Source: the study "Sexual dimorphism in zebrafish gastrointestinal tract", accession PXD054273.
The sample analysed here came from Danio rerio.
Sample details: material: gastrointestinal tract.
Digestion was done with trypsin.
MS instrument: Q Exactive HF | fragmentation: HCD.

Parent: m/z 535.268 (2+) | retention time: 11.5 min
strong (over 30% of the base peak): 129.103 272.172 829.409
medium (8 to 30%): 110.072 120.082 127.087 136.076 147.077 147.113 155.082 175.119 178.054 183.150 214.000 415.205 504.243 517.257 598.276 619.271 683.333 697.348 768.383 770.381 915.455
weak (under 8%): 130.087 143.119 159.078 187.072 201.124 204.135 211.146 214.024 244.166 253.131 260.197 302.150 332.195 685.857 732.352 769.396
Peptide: DAIPASQDPR
Confidence: 0.90
Also possible: none found
Formula: C44H72N14O17 | Theoretical neutral mass: 1068.5200 Da | Explained intensity: 16% | Bonds covered: 5 of 9 | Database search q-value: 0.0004 | Source protein: Mitochondrial 2-oxodicarboxylate carrier (slc25a21, Q08C83) | Protein positions: 194-203 | Taxon: Danio rerio | Order not fixed by the main ion series: D1-A2, P4-Q7
Fragment assignments: 159.078 -> a2 | 175.119 -> y1 | 187.072 -> b2 | 272.172 -> y2 | 683.333 -> b7 | 770.381 -> y7